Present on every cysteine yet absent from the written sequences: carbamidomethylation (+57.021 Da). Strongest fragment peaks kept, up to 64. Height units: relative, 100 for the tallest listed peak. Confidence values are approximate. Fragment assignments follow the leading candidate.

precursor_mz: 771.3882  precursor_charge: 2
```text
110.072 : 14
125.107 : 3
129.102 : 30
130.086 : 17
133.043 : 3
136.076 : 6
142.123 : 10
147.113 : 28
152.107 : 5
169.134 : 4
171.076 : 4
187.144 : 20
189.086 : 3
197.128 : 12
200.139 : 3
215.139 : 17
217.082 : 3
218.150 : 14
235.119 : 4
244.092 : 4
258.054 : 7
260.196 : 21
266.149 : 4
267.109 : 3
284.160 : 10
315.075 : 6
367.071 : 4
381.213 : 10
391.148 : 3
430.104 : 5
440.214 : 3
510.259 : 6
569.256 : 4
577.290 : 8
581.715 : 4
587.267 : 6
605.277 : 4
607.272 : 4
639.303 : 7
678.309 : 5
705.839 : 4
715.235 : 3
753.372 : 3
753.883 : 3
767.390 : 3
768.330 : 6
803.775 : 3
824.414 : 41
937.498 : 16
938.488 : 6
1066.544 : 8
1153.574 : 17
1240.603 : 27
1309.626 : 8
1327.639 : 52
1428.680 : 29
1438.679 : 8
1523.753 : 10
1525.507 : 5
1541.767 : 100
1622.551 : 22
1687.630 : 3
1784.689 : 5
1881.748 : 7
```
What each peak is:
y1-H2O: 129.102
y1-NH3: 130.086
imm Y: 136.076
y1: 147.113
int TS-H2O: 171.076
a2: 187.144
int TS: 189.086
b2-H2O: 197.128
y2-H2O: 200.139
b2: 215.139
int SE: 217.082
y2: 218.150
b3-H2O: 284.160
y3: 381.213
int SSSE: 391.148
y4: 510.259
y10^2: 577.290
b6-H2O: 587.267
b6: 605.277
y5: 639.303
y13-H2O^2: 705.839
y6: 767.390
y7: 824.414
y8: 937.498
y9: 1066.544
y10: 1153.574
y11: 1240.603
y12-H2O: 1309.626
y12: 1327.639
y13: 1428.680
parent: 1541.767
Candidate sequences:
- LTSSSEIGKEEYAK: secure, 99%
Mods: none
Theoretical neutral mass: 1540.7621 Da
Bond coverage: 13 of 13
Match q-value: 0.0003
Neutral mass: 1540.762 Da
Order not shown by the fragments: none

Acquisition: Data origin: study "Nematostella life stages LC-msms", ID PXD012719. Source species: Nematostella vectensis. Digest: trypsin. These spectra were measured on Q Exactive. Multiply charged fragments may be listed at their singly charged m/z, since the data were charge-deconvoluted.